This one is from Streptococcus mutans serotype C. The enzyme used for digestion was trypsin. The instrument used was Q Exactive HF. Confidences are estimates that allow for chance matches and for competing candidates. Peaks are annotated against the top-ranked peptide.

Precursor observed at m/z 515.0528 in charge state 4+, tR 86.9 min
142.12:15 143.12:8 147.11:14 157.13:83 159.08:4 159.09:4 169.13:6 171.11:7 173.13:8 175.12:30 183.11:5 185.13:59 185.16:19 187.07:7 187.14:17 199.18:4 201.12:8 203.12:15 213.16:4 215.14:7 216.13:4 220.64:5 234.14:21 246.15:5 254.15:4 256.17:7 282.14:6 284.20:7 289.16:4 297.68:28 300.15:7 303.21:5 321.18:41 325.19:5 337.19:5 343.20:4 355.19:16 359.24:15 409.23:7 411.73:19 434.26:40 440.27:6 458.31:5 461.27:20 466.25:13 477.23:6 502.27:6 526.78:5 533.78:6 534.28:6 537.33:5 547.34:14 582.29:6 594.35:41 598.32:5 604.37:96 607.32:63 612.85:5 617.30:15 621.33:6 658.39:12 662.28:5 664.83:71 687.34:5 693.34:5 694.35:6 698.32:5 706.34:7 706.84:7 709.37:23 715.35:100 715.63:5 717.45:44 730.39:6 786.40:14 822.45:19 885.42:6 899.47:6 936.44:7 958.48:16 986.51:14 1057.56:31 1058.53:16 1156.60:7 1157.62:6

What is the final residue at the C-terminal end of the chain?
That is lysine (K).

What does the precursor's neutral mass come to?
Evaluating 4 × (m/z − 1.00728) gives 2056.182 Da.

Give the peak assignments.
y6 604.37
a2 157.13
b2 185.13
y7 717.45
y3 321.18
y4 434.26
y2 234.14
y1 147.11
y5 547.34
b3 256.17
int(LGL) 284.20
b4-18 325.19
y2-18 216.13
b4 343.20

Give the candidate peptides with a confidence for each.
ALASLKDKDAEVVLGLLSSK
ID confidence: near certain

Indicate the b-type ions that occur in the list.
b2, b3 and b4.

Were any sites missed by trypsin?
Yes, 2: after K6 and K8.

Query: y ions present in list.
y1, y2, y3, y4, y5, y6 and y7.